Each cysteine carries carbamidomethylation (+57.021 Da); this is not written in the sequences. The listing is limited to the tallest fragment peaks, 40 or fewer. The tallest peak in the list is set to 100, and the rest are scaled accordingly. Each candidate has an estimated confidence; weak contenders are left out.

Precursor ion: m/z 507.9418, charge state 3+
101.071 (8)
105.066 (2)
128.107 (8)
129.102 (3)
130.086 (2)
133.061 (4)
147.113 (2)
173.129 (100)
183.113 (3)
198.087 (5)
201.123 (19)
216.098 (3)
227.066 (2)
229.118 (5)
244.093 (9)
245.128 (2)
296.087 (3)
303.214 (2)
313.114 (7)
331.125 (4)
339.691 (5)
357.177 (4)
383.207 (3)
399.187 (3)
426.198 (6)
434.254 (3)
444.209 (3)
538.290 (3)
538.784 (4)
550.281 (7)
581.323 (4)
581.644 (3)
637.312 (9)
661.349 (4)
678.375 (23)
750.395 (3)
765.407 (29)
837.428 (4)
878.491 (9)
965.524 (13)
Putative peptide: SILDQSISPFMRK (99%)
Monoisotopic mass: 1520.8021 Da | Precursor error: +1.0 ppm | Protein match: Sulfotransferase 1C2 (Sult1c2, Q9D939)
Assigned peaks:
- Q immonium, 101.07
- y(1)-H2O+, 129.10
- y(1)-NH3+, 130.09
- y(1)+, 147.11
- a(2)+, 173.13
- b(2)-H2O+, 183.11
- int(QS-H2O), 198.09
- b(2)+, 201.12
- int(QS), 216.10
- int(LD), 229.12
- int(DQ), 244.09
- int(PF), 245.13
- y(2)+, 303.21
- int(DQS-H2O), 313.11
- int(DQS), 331.13
- y(5)++, 339.69
- int(LDQ), 357.18
- y(6)++, 383.21
- y(3)+, 434.25
- int(LDQS), 444.21
- y(9)-H2O++, 538.29
- y(9)-NH3++, 538.78
- y(4)+, 581.32
- y(11)++, 661.35
- y(5)+, 678.38
- y(6)+, 765.41
- y(7)+, 878.49
- y(8)+, 965.52

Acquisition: Sample organism: Mus musculus. The sample: fraction: SAX fraction pH 11. enzyme=trypsin. These are HCD spectra.